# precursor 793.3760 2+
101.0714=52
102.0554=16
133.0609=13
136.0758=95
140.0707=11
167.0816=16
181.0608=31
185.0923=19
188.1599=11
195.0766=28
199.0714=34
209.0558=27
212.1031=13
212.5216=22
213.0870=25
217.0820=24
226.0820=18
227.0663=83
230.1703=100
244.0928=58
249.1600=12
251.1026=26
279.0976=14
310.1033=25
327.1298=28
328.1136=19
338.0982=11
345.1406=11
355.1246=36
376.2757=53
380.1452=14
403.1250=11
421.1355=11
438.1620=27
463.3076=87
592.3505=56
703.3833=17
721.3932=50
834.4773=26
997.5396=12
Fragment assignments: 376.2757 y1 +K[TMT6plex], 463.3076 y2 +S, 592.3505 y3 +E, 721.3932 y4 +E, 834.4773 y5 +L, 997.5396 y6 +Y, 703.3833 y4-H2O, 227.0663 b2-H2O, 355.1246 b3-H2O, 102.0554 a1, 217.0820 a2, 345.1406 a3, 244.0928 int. DQ, 251.1026 int. DY-CO, 279.0976 int. DY, 380.1452 int. TDY, 101.0714 Q immonium, 136.0758 Y immonium, 230.1703 intact tag
Ranking:
#1 EDQTDYLEESK[TMT6plex]	almost certain
Mods: a TMT 6/10/11-plex tag on K11; Monoisotopic mass: 1584.7358 Da; Error: +1.0 ppm; Matched intensity: 67%; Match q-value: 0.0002; Precursor neutral mass: 1584.737 Da

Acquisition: Organism of origin: Drosophila melanogaster. The sample: material: whole embryos; time: 3-5 h after egg laying (post-MZT); extract: iPOND streptavidin pull-down of EdU-labelled nascent chromatin; multiplexed conditions: EdU pulse and thymidine chase replicates. The protein sample was treated with trypsin for digestion. The experiment used HCD for fragmentation.